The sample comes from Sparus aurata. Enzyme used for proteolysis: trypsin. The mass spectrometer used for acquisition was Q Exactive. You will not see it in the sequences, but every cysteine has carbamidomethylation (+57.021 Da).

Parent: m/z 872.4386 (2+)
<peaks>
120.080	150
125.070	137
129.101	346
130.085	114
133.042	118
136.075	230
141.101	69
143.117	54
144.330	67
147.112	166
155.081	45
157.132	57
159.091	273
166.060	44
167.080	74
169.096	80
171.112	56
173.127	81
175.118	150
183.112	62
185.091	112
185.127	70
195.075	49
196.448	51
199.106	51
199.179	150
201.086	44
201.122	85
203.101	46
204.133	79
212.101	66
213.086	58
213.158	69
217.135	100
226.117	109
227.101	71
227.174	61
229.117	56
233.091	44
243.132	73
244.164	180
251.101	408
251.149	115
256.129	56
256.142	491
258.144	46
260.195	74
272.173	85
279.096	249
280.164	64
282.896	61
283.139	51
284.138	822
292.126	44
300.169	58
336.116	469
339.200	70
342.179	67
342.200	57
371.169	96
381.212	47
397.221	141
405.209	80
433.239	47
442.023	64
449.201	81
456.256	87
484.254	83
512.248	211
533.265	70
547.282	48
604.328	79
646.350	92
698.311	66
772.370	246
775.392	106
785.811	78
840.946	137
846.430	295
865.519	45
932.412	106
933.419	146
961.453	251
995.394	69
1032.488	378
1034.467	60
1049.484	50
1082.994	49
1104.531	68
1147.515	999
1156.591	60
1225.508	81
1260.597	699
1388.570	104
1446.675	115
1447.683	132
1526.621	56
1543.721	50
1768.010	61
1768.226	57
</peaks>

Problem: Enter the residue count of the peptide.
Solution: It contains 15 residues.

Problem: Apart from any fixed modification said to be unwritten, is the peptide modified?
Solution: No, there is none to report.

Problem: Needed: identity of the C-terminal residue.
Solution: Residue: arginine (R).

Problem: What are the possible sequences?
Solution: LSPWIDADAEIQTER (prob. 90%)

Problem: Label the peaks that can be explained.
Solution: 1147.52 = y10; 1260.60 = y11; 1032.49 = y9; 846.43 = y7; 159.09 = imm(W); 961.45 = y8; 772.37 = y13²⁺; 512.25 = PWID internal; 175.12 = y1; 397.22 = PWI internal; 1447.68 = y12 M+1; 1446.68 = y12; 775.39 = y6; 371.17 = SPW internal; 646.35 = y5; 456.26 = a4; 201.12 = b2; 484.25 = b4; 173.13 = a2; 405.21 = y3; 533.27 = y4; 698.31 = PWIDAD internal; 280.16 = b3-H2O; 183.11 = b2-H2O; 1543.72 = y13

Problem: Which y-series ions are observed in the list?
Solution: y1, y3, y4, y5, y6, y7, y8, y9, y10, y11, y12 and y13.

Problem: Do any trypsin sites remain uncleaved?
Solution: No.